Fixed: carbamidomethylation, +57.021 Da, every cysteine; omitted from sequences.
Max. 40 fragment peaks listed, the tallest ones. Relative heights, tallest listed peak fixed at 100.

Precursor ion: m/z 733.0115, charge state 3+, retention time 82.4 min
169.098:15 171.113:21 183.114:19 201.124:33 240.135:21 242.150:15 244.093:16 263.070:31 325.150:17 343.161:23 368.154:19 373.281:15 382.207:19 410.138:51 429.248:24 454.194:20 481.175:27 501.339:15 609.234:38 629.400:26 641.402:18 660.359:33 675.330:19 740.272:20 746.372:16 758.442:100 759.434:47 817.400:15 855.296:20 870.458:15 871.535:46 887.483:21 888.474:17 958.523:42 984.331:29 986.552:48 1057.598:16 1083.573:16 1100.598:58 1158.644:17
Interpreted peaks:
373.281,y3+ +LIK
501.339,y4+ +Q
629.400,y5+ +Q
758.442,y6+ +E
871.535,y7+ +I
986.552,y8+ +D
1100.598,y9+ +N
263.070,b2+ +M[+15.9949]D
410.138,b3+ +F
481.175,b4+ +A
609.234,b5+ +Q
740.272,b6+ +M
855.296,b7+ +D
984.331,b8+ +E
1083.573,y9-NH3+
242.150,int. QL
343.161,int. LND
Ranked matches:
#1 M[+15.9949]DFAQMDELNDIEQQLIK	0.99
Mods: oxidation on M1 | Molecular formula: C93H149N23O34S2 | Monoisotopic mass: 2196.0079 Da | Mass error: +2.2 ppm | Bonds covered: 14 of 17 | Taxon: Segatella baroniae | Observed mass: 2196.013 Da

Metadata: The origin of the sample is Segatella baroniae B14. Protein extraction, SDS-PAGE, in-gel tryptic digest, STAGE tips; nano-LC (C18, 110 min gradient) on Q Exactive HF-X, label-free quantification with MaxQuant. Sample details: strain: B14; material: cells; medium: M2-B. The digest was prepared with trypsin. Peptide fragmentation: HCD.